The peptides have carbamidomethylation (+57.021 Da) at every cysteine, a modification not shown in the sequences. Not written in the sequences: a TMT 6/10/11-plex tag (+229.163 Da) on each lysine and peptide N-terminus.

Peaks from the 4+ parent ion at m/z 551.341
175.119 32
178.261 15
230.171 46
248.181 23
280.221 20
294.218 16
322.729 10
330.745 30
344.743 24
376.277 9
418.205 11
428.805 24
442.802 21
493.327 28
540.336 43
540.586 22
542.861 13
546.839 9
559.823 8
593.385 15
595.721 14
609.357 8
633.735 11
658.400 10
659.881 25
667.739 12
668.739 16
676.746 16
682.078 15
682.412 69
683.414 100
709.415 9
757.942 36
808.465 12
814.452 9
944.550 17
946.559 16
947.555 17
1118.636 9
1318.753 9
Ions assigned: 175.12: y1, 230.17: whole tag, 294.22: b1 2+, 344.74: b2 2+, 418.21: y3, 442.80: b4 2+, 493.33: b5 2+, 542.86: b6 2+, 546.84: precursor-H2O 4+, 559.82: y7 2+, 593.39: b7 2+, 595.72: b10 3+, 609.36: y8 2+, 633.74: b11 3+, 659.88: y9 2+, 676.75: b12 3+, 709.42: y10 2+, 757.94: y11 2+, 808.47: y12 2+, 1118.64: y7, 1318.75: y9
Likeliest peptide: KTPVTVTLKENER (high, 99%)
Mods: only the fixed ones
Calculated mass: 2201.3352 Da
Neutral mass: 2201.335 Da
Stretches of unproven order: L8-E10

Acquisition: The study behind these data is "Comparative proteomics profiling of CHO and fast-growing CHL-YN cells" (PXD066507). The sample comes from Cricetulus griseus. The sample: tmt channels: CHO-K1-IgG cells, CHL-YN-IgG cells, lung tissue (triplicates); fraction: 24. The proteins had been digested by trypsin. Fragmentation by HCD; spectra measured on Orbitrap Fusion Lumos.